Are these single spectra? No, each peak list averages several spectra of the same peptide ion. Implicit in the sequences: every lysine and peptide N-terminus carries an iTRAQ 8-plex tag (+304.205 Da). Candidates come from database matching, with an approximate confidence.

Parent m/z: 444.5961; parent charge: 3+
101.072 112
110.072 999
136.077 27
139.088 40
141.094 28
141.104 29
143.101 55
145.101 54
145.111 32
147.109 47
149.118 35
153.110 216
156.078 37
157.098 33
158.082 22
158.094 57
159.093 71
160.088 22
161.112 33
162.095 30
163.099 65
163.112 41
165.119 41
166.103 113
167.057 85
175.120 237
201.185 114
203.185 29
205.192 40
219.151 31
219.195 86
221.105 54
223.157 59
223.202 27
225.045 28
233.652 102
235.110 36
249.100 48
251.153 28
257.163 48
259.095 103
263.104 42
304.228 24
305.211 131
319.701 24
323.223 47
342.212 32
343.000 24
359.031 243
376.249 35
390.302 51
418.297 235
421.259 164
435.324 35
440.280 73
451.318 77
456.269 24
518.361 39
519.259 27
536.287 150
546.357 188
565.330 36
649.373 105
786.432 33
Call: LQHIDFVR
P(correct): 99%
Modified residues: only the fixed ones; Molecular formula: C54[13C]7H98N17[15N]O15; Theoretical neutral mass: 1330.7664 Da; Explained intensity: 53%; Bonds covered: 6 of 7; Source protein: Large ribosomal subunit protein bL25 (rplY, P68919); Protein positions: 86-93
Peak assignments: {"110.072": "imm H", "175.120": "y1", "418.297": "b1", "546.357": "b2", "421.259": "y3", "536.287": "y4", "305.211": "intact tag", "101.072": "imm Q", "649.373": "y5", "223.157": "int HI-28", "158.094": "y1-17", "390.302": "a1", "257.163": "y2-17", "263.104": "int DF", "518.361": "a2", "235.110": "int DF-28", "786.432": "y6", "342.212": "b3^2", "251.153": "int HI", "519.259": "y4-17", "456.269": "b5^2"}

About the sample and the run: The sample is from Escherichia coli. Fragmentation = HCD.